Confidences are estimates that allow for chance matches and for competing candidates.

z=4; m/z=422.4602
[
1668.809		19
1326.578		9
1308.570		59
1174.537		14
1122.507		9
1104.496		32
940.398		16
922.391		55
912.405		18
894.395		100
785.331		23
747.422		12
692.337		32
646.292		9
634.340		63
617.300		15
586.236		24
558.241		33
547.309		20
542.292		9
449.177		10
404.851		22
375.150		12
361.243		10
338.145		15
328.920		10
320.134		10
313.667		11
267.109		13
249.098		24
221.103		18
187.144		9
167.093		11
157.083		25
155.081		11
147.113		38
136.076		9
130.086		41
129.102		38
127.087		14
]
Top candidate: EHAEHAAGHLSADTIK
Estimated probability: 99%
Other possibilities: none in contention
Modified residues: none | Monoisotopic mass: 1685.8121 Da | Backbone bonds with an ion: 8 of 15 | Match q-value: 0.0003
Annotation: 129.10 -> y1-H2O, 130.09 -> y1-NH3, 147.11 -> y1, 249.10 -> b2-H2O, 267.11 -> b2, 320.13 -> b3-H2O, 338.15 -> b3, 361.24 -> y3, 375.15 -> SADT internal, 449.18 -> b4-H2O, 542.29 -> y11(2+), 547.31 -> y5, 586.24 -> b5-H2O, 634.34 -> y6, 747.42 -> y7, 785.33 -> b8-H2O, 912.41 -> a9, 922.39 -> b9-H2O, 940.40 -> b9, 1122.51 -> b11-H2O, 1308.57 -> b13-H2O, 1326.58 -> b13

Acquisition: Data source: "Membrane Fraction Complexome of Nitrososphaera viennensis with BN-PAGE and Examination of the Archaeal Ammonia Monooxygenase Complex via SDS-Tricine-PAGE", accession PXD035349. The material is from Nitrososphaera viennensis EN76. Recorded for this sample: strain: EN76; material: membrane fraction; medium: freshwater medium with ammonium chloride and pyruvate; setting: continuous bioreactor culture; extract: n-dodecyl-beta-D-maltoside solubilised membrane proteins, gel bands. The proteins had been digested by trypsin. Instrument of acquisition: Q Exactive HF. Charge deconvolution was applied to those fragments whose charge was readable.